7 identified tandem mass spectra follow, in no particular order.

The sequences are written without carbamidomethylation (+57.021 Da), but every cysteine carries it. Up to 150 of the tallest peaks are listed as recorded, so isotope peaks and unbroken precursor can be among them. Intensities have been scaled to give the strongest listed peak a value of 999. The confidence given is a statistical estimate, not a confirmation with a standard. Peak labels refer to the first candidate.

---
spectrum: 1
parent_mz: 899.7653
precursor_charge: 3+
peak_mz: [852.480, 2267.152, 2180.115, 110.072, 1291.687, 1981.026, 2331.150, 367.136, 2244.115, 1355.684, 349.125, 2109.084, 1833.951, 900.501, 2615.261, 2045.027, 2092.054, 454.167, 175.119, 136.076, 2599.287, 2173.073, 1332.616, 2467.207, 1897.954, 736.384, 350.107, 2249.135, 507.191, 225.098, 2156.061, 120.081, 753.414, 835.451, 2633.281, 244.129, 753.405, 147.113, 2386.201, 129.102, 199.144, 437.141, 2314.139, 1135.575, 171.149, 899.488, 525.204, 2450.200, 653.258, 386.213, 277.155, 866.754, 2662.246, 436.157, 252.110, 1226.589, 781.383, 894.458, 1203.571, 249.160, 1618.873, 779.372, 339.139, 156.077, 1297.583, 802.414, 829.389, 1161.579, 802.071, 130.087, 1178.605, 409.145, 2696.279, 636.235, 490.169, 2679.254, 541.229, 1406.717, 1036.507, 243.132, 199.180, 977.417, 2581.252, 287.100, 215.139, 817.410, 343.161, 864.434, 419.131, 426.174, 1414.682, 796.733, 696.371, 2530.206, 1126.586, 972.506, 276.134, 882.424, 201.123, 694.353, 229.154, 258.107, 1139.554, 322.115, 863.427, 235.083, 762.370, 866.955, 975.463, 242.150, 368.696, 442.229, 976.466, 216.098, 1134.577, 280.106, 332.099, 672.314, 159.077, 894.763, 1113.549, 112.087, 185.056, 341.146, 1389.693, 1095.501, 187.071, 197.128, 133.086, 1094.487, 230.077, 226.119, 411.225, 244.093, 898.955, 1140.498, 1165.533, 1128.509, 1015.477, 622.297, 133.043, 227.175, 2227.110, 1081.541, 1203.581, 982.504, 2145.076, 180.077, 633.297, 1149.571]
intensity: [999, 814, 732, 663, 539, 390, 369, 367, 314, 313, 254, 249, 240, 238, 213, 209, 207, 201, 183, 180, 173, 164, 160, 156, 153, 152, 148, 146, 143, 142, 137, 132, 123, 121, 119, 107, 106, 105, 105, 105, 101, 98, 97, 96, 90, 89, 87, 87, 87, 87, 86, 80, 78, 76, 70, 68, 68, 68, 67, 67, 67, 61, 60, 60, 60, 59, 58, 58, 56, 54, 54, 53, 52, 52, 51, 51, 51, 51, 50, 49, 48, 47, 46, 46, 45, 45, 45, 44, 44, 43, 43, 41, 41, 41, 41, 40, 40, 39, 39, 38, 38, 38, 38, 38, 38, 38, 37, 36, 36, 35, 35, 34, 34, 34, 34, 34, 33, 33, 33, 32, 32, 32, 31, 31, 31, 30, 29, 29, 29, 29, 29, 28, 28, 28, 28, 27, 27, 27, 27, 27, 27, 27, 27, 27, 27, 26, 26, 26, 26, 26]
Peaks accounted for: y1 +R 175.12; y3 +PN 386.21; y6 +PNR 753.41; y7 +V 852.48; y12 1355.68; y17 1897.95; y18 +F 2045.03; y19 +Q 2173.07; y20 +A 2244.12; y21 +S 2331.15; b2 +DN 230.08; b3 +H 367.14; b4 +S 454.17; b5 +A 525.20; b6 +Q 653.26; b10 1128.51; y6-NH3 736.38; y6-NH3++ 368.70; y7-NH3 835.45; y11-CH4SO 1178.61; y12-CH4SO 1291.69; y13-CH4SO 1406.72; y15-CH4SO 1618.87; y17-CH4SO 1833.95; y18-CH4SO 1981.03; y19-CH4SO 2109.08; y19-NH3 2156.06; y20-CH4SO 2180.12; y20-NH3 2227.11; y20-H2O++ 1113.55; y21-CH4SO 2267.15; y21-NH3 2314.14; y22-H2O 2450.20; b3-H2O 349.13; b3-NH3 350.11; b4-H2O 436.16; b4-NH3 437.14; b5-H2O 507.19; b6-NH3 636.24; a3 339.14; a4 426.17; int(SA) 159.08; int(VP) 197.13; int(TN) 216.10; int(HS) 225.10; int(IAG) 242.15; int(NH) 252.11; int(QF) 276.13; int(NLVD) 442.23; imm. H 110.07; imm. R-NH3 112.09; imm. F 120.08
Peptide call: DNHSAQFTNLVDIAGM[+15.9949]DVPNRPNR [0.90]

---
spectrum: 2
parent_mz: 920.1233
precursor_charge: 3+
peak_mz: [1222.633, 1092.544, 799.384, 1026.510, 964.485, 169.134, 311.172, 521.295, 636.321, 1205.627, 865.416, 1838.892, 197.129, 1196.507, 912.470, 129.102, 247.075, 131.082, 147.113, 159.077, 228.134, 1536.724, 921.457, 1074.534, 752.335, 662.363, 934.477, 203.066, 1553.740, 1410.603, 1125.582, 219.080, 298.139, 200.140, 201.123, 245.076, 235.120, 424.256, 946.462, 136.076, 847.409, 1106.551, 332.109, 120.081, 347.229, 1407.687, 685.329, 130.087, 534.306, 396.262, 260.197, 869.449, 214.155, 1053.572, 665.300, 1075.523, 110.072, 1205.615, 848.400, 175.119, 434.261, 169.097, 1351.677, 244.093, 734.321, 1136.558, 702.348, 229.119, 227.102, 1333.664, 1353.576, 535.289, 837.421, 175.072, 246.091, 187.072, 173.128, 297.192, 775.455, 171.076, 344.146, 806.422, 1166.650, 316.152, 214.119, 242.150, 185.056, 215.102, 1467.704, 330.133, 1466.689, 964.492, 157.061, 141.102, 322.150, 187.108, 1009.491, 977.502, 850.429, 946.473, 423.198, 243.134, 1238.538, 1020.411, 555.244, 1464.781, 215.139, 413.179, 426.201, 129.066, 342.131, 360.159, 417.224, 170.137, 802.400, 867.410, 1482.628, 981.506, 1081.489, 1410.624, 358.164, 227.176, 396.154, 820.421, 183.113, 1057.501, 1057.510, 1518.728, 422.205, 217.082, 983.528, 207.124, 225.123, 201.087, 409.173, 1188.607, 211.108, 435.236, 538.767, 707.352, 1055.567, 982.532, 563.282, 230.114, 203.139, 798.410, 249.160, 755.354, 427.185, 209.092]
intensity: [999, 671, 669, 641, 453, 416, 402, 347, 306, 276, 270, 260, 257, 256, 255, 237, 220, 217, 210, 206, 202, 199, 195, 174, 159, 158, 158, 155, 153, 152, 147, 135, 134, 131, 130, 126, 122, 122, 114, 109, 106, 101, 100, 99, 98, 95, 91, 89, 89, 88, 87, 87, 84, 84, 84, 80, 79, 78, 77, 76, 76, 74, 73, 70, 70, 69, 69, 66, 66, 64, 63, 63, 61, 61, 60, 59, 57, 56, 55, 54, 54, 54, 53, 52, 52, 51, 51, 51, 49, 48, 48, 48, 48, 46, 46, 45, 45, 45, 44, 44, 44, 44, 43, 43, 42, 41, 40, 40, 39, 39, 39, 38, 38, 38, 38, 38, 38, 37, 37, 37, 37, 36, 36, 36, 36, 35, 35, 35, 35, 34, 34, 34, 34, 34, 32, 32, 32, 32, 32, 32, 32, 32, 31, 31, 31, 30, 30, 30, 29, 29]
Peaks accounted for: y1 +K 147.11; y2 +L 260.20; y3 +S 347.23; y4 +S 434.26; y5 +S 521.30; y6 +D 636.32; y7 +Y 799.38; y8 +I 912.47; y9 +N 1026.51; y10 +V 1125.58; y11 +P 1222.63; y12 +E 1351.68; y13 +D 1466.69; y14 +S 1553.74; b2 +SA 159.08; b7 665.30; b8 +S 752.34; b9 +I 865.42; b10 +V 964.49; b11 +Q 1092.54; b12 +I 1205.63; b14 +SD 1407.69; b15 +E 1536.72; y1-H2O 129.10; y1-NH3 130.09; y9-NH3 1009.49; y11-NH3 1205.62; y12-H2O 1333.66; b5-H2O 413.18; b8-H2O 734.32; b9-H2O 847.41; b10-H2O 946.47; b11-H2O 1074.53; b11-NH3 1075.52; b12-NH3 1188.61; b15-H2O 1518.73; a2 131.08; a9 837.42; int(SS-H2O) 157.06; int(PV-CO) 169.13; int(SI-CO) 173.13; int(SS) 175.07; int(SI-H2O) 183.11; int(SD-H2O) 185.06; int(PV) 197.13; int(VQ-CO) 200.14; int(SI) 201.12; int(SD) 203.07; int(PH-CO) 207.12; int(EP-H2O) 209.09; int(VN) 214.12; int(QI-CO) 214.16; int(DE-CO) 217.08; int(EP) 227.10; int(VQ) 228.13; int(PH) 235.12; int(QI) 242.15; int(DE) 245.08; int(ISD-H2O) 298.14; int(PVN) 311.17; int(ISD) 316.15; int(PHS) 322.15; int(SDE) 332.11; int(DEP) 342.13; int(TPHS) 423.20; int(PVNI) 424.26; int(PHSI) 435.24; int(PHSIV) 534.31; int(PHSIVQ) 662.36; int(PVNIYD) 702.35; imm. H 110.07; imm. Y 136.08; int(PV-CO) isotope 170.14; y13 isotope 1467.70
Peptide call: SANGTPHSIVQISDEPVNIYDSSSLK [0.99]

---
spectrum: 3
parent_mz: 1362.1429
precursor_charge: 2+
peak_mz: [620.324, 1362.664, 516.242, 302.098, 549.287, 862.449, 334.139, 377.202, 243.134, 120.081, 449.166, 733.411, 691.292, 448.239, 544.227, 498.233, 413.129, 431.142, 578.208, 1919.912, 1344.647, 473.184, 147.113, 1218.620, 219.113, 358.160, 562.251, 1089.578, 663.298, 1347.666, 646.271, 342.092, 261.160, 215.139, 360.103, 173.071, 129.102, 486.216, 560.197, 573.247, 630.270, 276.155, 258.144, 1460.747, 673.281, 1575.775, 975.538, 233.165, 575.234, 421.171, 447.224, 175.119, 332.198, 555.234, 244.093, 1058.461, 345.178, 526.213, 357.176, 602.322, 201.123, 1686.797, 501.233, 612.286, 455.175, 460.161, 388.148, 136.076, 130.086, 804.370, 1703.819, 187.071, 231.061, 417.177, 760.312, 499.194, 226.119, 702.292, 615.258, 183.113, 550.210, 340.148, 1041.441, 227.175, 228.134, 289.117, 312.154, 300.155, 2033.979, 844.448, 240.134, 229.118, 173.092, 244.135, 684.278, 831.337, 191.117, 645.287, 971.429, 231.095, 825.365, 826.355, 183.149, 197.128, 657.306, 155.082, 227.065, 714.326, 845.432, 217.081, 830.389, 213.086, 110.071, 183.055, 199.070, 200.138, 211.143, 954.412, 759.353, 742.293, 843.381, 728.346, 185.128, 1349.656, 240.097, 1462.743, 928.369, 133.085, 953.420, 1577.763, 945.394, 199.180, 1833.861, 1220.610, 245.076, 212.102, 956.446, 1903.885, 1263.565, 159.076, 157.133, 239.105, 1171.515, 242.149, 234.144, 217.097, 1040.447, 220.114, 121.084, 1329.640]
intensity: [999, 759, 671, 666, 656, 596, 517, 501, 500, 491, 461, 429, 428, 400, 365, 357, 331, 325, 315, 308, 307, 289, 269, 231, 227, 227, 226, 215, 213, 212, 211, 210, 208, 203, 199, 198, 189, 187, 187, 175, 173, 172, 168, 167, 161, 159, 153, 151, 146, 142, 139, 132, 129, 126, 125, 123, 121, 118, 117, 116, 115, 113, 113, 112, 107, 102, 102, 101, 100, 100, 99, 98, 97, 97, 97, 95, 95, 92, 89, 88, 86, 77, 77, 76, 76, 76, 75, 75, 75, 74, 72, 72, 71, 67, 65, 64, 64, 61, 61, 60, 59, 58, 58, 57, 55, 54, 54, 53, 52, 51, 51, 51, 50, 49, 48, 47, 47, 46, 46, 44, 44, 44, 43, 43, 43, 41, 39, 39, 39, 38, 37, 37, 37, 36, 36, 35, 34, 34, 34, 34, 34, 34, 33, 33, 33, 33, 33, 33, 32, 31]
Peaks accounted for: y1 +K 147.11; y2 +E 276.16; y3 +T 377.20; y4 +A 448.24; y5 +T 549.29; y6 +A 620.32; y7 +I 733.41; y8 +E 862.45; y9 +I 975.54; y10 +N 1089.58; y11 +E 1218.62; y12 +E 1347.67; y13 +L 1460.75; y14 +D 1575.78; y15 +Q 1703.82; y17 +SE 1919.91; b2 +LE 243.13; b3 +D 358.16; b4 +D 473.18; b5 +A 544.23; b6 +F 691.29; b7 +I 804.37; y1-H2O 129.10; y1-NH3 130.09; y2-H2O 258.14; y8-H2O 844.45; y8-NH3 845.43; y12-H2O 1329.64; y15-NH3 1686.80; b3-H2O 340.15; b4-H2O 455.18; b5-H2O 526.21; b6-H2O 673.28; a2 215.14; a6 663.30; int(AT-H2O) 155.08; int(IA-CO) 157.13; int(DA-CO) 159.08; int(AT) 173.09; int(IS-H2O) 183.11; int(IA) 185.13; int(DA) 187.07; int(AF-CO) 191.12; int(SE-H2O) 199.07; int(NI-CO) 200.14; int(IS) 201.12; int(TE-H2O) 213.09; int(SE) 217.08; int(AF) 219.11; int(ED-H2O) 227.07; int(NI) 228.13; int(DL) 229.12; int(DD) 231.06; int(TE) 231.10; int(FI-CO) 233.17; int(QD) 244.09; int(ED) 245.08; int(FI) 261.16; int(DDA) 302.10; int(AFI) 332.20; int(DAF) 334.14; int(EDD-H2O) 342.09; int(ATAT) 345.18; int(QDL) 357.18; int(EDD) 360.10; int(EDDA) 431.14; int(DAFI) 447.22; int(DDAF) 449.17; int(EQDL) 486.22; imm. F 120.08; imm. F isotope 121.08; int(AF) isotope 220.11; b2 isotope 244.14
Peptide call: LEDDAFISEQDLEENIEIATATEK [0.99]

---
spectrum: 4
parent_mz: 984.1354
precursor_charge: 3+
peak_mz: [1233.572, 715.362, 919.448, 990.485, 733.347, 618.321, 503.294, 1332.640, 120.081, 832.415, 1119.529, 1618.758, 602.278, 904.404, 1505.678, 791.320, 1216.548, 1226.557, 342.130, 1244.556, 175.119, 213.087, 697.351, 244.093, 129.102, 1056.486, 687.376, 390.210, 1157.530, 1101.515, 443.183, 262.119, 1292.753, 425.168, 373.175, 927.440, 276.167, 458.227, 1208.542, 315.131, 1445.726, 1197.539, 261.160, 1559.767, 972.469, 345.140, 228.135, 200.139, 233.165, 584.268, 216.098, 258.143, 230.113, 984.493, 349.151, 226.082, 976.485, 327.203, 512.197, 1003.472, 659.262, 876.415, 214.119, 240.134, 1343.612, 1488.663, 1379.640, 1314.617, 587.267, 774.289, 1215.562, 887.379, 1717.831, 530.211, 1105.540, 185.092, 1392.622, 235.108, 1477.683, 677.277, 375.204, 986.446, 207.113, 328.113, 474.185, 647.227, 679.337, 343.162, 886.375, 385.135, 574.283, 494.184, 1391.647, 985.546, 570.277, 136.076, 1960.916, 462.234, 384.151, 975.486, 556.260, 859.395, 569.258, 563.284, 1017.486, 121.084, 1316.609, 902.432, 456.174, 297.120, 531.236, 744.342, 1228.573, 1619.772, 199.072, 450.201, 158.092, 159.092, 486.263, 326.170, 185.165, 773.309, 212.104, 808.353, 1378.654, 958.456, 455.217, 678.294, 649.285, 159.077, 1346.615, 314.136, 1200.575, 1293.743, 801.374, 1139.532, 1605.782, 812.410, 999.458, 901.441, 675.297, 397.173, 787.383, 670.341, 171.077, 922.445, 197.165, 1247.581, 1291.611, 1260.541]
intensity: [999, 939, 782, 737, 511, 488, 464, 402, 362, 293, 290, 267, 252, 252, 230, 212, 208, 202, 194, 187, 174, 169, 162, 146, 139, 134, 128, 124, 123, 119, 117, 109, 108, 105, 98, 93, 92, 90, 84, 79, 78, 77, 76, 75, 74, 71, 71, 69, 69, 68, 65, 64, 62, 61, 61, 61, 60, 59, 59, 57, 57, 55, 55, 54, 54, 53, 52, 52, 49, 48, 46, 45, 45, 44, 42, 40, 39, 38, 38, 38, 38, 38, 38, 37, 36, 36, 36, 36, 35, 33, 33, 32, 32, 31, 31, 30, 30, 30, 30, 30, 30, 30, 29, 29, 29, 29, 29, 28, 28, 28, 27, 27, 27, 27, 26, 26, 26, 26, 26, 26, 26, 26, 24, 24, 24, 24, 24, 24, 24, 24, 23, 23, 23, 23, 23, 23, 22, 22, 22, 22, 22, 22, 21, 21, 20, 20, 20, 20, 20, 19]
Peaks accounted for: y1 +R 175.12; y2 +T 276.17; y3 +N 390.21; y4 +L 503.29; y5 +D 618.32; y6 +D 733.35; y7 +V 832.42; y8 +S 919.45; y9 +A 990.49; y10 +E 1119.53; y11 +N 1233.57; y12 +V 1332.64; y13 +L 1445.73; y14 +N 1559.77; b2 +KE 258.14; b3 +D 373.18; b6 +TGA 602.28; b7 +L 715.36; b8 +P 812.41; b9 +D 927.44; b10 +E 1056.49; b11 +T 1157.53; b12 +S 1244.56; b14 +FN 1505.68; b15 +L 1618.76; b16 +V 1717.83; b18 +NE 1960.92; y1-NH3 158.09; y4-NH3 486.26; y8-H2O 901.44; y9-H2O 972.47; y10-H2O 1101.52; y11-H2O 1215.56; y11-NH3 1216.55; y18-H2O++ 1003.47; b2-H2O 240.13; b6-H2O 584.27; b7-H2O 697.35; b9-H2O++ 455.22; b11-H2O 1139.53; b12-H2O 1226.56; b14-NH3 1488.66; b14-H2O++ 744.34; b15-NH3++ 801.37; b26-H2O++ 1379.64; a6 574.28; a14 1477.68; int(TG) 159.08; int(PD-CO) 185.09; int(NL-CO) 200.14; int(SF-CO) 207.11; int(TGA-H2O) 212.10; int(PD) 213.09; int(VN) 214.12; int(NT) 216.10; int(NE-H2O) 226.08; int(NL) 228.14; int(TGA) 230.11; int(SF) 235.11; int(NE) 244.09; int(FN) 262.12; int(NEA-H2O) 297.12; int(NEA) 315.13; int(LPD) 326.17; int(NLV) 327.20; int(PDE) 342.13; int(VNE) 343.16; int(DTGA) 345.14; int(SFN) 349.15; int(FNL) 375.20; int(TSFN) 450.20; int(SFNL) 462.23; int(PDETS) 530.21; int(PDETSF) 677.28; imm. F 120.08; imm. F isotope 121.08; b15 isotope 1619.77
Peptide call: KEDTGALPDETSFNLVNEASVDDLNTR [0.99]

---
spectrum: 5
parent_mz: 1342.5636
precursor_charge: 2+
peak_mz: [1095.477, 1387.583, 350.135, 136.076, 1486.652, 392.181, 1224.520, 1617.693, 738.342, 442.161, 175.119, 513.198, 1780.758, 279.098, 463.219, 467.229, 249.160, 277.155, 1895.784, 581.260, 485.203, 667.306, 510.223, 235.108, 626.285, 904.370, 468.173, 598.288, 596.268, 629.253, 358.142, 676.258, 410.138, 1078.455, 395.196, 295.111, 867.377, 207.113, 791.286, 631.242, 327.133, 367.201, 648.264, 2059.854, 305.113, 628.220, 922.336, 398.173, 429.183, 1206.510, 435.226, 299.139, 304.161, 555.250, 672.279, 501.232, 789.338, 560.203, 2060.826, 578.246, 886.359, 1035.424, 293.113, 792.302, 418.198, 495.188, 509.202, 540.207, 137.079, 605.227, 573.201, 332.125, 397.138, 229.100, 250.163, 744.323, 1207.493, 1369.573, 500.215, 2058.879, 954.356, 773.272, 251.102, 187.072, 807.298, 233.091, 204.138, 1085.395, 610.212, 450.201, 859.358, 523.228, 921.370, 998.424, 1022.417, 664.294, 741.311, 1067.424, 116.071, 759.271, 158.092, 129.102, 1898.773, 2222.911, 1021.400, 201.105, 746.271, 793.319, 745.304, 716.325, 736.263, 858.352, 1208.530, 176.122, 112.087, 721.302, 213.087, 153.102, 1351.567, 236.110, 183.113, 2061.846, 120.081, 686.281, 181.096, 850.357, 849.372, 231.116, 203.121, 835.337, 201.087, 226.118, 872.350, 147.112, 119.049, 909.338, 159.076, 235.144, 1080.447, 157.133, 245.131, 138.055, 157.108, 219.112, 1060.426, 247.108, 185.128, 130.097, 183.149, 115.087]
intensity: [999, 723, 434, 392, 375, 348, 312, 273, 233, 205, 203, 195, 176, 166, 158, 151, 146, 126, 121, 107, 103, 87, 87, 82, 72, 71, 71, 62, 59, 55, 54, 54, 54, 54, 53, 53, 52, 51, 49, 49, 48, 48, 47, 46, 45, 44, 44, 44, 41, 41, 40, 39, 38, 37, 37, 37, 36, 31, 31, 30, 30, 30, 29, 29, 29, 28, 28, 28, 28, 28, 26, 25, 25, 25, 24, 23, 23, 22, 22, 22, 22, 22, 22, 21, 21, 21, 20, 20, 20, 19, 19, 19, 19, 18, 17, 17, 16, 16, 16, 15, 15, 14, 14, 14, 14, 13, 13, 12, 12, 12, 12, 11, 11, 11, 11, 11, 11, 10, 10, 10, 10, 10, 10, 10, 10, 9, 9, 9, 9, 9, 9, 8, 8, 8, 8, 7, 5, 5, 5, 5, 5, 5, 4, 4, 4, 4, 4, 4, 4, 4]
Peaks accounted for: y1 +R 175.12; y2 +E 304.16; y3 +Y 467.23; y4 +E 596.27; y5 +A 667.31; y6 +A 738.34; y7 +E 867.38; y8 +M 998.42; y9 +P 1095.48; y10 +E 1224.52; y11 +Y 1387.58; y12 +V 1486.65; y13 +M 1617.69; y14 +Y 1780.76; y15 +D 1895.78; b2 +IY 277.16; b3 +D 392.18; b4 +A 463.22; b5 +Y 626.29; b6 +Y 789.34; b7 +D 904.37; y1-H2O 157.11; y1-NH3 158.09; y3-NH3 450.20; y7-H2O 849.37; y7-NH3 850.36; y9-NH3 1078.46; y10-H2O 1206.51; y10-NH3 1207.49; y11-H2O 1369.57; b7-H2O 886.36; a2 249.16; a4 435.23; a5 598.29; int(DA-CO) 159.08; int(DA) 187.07; int(EA) 201.09; int(PM-CO) 201.11; int(MV-CO) 203.12; int(AY-CO) 207.11; int(PM) 229.10; int(MV) 231.12; int(AY) 235.11; int(YD-CO) 251.10; int(YD) 279.10; int(YE) 293.11; int(YM) 295.11; int(YY-CO) 299.14; int(YY) 327.13; int(MEA) 332.13; int(YDA) 350.14; int(EPM) 358.14; int(AYY) 398.17; int(DYM) 410.14; int(PMEA) 429.18; int(YYD) 442.16; int(PMEAA) 500.22; int(YDAY) 513.20; int(YDYM) 573.20; int(YYDY) 605.23; imm. R-NH3 112.09; imm. Y 136.08; imm. Y isotope 137.08; y1 isotope 176.12; int(AY) isotope 236.11; a2 isotope 250.16
Peptide call: IYDAYYDYMVYEPMEAAEYER [0.99]

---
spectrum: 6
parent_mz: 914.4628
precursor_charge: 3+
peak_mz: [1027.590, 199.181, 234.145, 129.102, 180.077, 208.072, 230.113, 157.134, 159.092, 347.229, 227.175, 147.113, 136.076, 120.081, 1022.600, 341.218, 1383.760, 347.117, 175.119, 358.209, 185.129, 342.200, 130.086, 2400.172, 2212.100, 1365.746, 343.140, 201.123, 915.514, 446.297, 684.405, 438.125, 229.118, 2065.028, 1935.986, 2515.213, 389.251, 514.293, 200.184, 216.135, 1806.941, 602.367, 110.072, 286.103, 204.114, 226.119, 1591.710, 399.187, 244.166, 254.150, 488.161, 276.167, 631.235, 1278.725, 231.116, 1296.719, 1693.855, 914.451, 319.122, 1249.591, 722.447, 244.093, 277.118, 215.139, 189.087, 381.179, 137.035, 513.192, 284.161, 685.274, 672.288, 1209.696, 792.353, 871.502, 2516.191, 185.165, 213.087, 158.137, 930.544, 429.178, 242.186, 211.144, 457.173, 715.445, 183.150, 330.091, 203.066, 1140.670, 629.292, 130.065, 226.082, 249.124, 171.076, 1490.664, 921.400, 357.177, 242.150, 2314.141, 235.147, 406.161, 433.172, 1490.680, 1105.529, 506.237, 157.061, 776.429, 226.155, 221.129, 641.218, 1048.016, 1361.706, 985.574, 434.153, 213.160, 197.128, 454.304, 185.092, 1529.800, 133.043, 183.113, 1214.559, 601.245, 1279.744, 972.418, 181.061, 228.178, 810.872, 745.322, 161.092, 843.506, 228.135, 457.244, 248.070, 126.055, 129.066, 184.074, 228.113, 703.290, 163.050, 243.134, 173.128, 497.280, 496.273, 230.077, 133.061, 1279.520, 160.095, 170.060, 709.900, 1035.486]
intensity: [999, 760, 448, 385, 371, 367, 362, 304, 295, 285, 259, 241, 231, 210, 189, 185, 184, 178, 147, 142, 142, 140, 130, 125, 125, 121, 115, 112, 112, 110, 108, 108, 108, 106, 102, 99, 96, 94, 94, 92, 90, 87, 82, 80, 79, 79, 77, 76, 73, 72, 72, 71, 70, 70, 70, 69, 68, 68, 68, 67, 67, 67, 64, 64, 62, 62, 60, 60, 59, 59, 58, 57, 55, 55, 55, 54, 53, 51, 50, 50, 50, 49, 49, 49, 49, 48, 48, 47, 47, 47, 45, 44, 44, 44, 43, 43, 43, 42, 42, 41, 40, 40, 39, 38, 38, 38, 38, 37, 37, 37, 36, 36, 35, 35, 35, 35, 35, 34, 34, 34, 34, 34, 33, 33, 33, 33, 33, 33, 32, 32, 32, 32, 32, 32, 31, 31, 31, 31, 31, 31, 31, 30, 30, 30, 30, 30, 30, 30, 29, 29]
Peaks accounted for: y1 +K 147.11; y2 +S 234.15; y3 +I 347.23; y4 +V 446.30; y6 +YL 722.45; y13++ 709.90; y15 +CD 1693.86; y16 +L 1806.94; y17 +E 1935.99; y18 +E 2065.03; y19 +F 2212.10; y21 +ST 2400.17; y22 +D 2515.21; b2 +IL 227.18; b3 +D 342.20; y1-H2O 129.10; y1-NH3 130.09; y2-H2O 216.14; y4-NH3++ 215.14; y22-NH3++ 1249.59; a2 199.18; int(LGA) 242.15; int(FEE) 406.16; imm. F 120.08; imm. C(cam) 133.04; imm. Y 136.08; a2 isotope 200.18; b2 isotope 228.18; y2 isotope 235.15
Peptide call: ILDSTFEELCDRPLGASDYLVISK [0.99]

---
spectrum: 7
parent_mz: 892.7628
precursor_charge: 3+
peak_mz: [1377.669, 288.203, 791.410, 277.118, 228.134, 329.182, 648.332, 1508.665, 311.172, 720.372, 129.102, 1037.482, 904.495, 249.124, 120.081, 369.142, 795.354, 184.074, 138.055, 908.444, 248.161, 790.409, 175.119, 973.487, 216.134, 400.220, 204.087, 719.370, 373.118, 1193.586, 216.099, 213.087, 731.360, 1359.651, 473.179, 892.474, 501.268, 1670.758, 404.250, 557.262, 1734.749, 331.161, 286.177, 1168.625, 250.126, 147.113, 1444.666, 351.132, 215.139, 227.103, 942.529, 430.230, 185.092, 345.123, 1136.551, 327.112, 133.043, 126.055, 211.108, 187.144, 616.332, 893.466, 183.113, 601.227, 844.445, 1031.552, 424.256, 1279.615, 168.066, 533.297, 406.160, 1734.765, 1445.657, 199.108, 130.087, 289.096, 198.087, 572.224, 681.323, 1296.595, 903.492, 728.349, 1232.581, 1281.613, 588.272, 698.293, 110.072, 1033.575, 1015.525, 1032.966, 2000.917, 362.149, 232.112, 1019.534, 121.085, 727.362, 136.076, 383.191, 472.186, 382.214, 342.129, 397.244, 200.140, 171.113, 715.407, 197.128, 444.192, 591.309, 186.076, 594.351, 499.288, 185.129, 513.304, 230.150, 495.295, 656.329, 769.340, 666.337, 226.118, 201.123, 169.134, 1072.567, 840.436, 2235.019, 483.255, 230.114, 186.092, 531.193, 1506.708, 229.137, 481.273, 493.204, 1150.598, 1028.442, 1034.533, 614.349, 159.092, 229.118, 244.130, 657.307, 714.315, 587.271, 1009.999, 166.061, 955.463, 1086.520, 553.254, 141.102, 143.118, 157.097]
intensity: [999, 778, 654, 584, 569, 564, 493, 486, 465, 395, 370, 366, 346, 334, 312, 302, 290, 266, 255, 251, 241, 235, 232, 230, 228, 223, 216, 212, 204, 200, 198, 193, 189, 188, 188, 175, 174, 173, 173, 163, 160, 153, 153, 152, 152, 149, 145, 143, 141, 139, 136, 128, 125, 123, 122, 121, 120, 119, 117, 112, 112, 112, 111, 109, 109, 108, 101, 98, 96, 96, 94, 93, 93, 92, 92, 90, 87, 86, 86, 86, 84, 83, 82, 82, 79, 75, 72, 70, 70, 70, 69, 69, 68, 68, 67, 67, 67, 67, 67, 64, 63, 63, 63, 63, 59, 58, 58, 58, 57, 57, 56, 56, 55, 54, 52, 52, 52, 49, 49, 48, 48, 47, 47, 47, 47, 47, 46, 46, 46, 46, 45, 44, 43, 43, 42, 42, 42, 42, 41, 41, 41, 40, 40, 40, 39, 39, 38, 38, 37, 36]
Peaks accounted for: y1 +K 147.11; y2 +T 248.16; y4 +GV 404.25; y5 +E 533.30; y7 +DM[+15.9949] 795.35; y8 +I 908.44; y9 +E 1037.48; y10 +V 1136.55; y11 +C 1296.60; y13 +PD 1508.67; y15 +PE 1734.75; y18++ +SKD 1032.97; y20 +AV 2235.02; b2 +IN 228.13; b3 +T 329.18; b5 +LA 513.30; b9 942.53; b11 +PE 1168.63; y1-H2O 129.10; y1-NH3 130.09; y2-H2O 230.15; y6-CH4SO 616.33; y7-CH4SO 731.36; y8-CH4SO 844.45; y9-CH4SO 973.49; y11-CH4SO 1232.58; y13-CH4SO 1444.67; y15-CH4SO 1670.76; y18-CH4SO 2000.92; b2-NH3 211.11; b3-H2O 311.17; b4-H2O 424.26; b5-H2O 495.30; b11-H2O 1150.60; a2 200.14; int(TLA) 286.18; int(SKD) 331.16; int(DPE) 342.13; int(PDC) 373.12; int(NTLA) 400.22; int(VSKD) 430.23; int(PDCV) 472.19; int(PDCVE) 601.23; int(PDCVEI) 714.32; imm. C(cam) 133.04; b2 isotope 229.14; y13-CH4SO isotope 1445.66
Peptide call: INTLAVSKDPEPDCVEIDM[+15.9949]EGVTK [0.98]

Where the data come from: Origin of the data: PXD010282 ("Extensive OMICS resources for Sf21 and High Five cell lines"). Organisms in this study: Spodoptera frugiperda and Trichoplusia ni. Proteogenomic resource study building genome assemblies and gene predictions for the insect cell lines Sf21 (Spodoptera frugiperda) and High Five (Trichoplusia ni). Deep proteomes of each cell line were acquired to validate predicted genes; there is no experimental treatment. Proteins were subjected to digestion with trypsin. Where isotope peaks gave a fragment's charge, it was converted to its singly charged m/z.